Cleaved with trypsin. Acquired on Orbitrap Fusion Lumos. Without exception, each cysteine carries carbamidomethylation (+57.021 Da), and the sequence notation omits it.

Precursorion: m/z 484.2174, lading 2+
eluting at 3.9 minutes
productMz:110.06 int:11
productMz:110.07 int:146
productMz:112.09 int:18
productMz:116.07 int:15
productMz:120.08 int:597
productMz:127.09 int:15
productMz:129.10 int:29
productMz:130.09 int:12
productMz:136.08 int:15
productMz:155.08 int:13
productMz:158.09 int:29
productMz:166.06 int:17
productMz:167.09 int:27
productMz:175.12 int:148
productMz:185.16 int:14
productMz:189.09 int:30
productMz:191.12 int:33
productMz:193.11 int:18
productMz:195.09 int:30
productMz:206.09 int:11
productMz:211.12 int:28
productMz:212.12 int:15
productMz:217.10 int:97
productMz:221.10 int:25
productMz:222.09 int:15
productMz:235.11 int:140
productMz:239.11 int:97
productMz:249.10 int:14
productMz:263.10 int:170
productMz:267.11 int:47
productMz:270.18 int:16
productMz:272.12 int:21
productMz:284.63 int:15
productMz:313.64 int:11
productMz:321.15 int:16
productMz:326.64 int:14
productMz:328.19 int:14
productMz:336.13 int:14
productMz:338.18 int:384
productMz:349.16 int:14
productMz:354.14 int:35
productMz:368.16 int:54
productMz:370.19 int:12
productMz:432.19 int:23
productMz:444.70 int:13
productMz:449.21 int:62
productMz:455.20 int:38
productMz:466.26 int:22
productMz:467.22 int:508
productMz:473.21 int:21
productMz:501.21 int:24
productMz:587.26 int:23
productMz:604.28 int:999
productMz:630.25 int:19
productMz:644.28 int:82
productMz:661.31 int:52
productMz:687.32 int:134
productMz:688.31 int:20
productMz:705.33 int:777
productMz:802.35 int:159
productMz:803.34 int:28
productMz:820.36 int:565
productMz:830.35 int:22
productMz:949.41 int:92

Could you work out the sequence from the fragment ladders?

Charge 2+ and m/z 484.2174 put the neutral mass of the precursor at 966.420 Da.

y series from the C-terminal end, starting value H2O + H+ (19.018):
y1 175.12: +156.10 = R
y2 338.18: +163.06 = Y
y3 467.22: +129.04 = E
y4 604.28: +137.06 = H
y5 705.33: +101.05 = T
y6 820.36: +115.03 = D
Mass difference, last y ion to MH+: 147.07 = F

For the b series, read from the N-terminus and start from a proton (1.007):
b2 263.10: +262.09 = perhaps D + F, or M + M (order unknown)
b4 501.21: +238.11 = perhaps H + T (order unknown)
b5 630.25: +129.04 = E
Between the last b ion and the whole peptide (MH+ - H2O): 319.17 = perhaps R + Y (order unknown)

FDTHEYR, calculated mass 966.420 Da, is the peptide that was matched.

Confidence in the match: firm, 99%
Marked peaks: imm H at 110.07; imm R-17 at 112.09; imm F at 120.08; imm Y at 136.08; y1-17 at 158.09; y1 at 175.12; int(TH-28) at 211.12; int(TH-18) at 221.10; a2 at 235.11; int(TH) at 239.11; int(HE-18) at 249.10; b2 at 263.10; int(HE) at 267.11; y2-17 at 321.15; y2 at 338.18; int(DTH) at 354.14; int(THE) at 368.16; y3-18 at 449.21; y3 at 467.22; a4 at 473.21; b4 at 501.21; y4-17 at 587.26; y4 at 604.28; b5 at 630.25; y5-18 at 687.32; y5 at 705.33; y6-18 at 802.35; y6-17 at 803.34; y6 at 820.36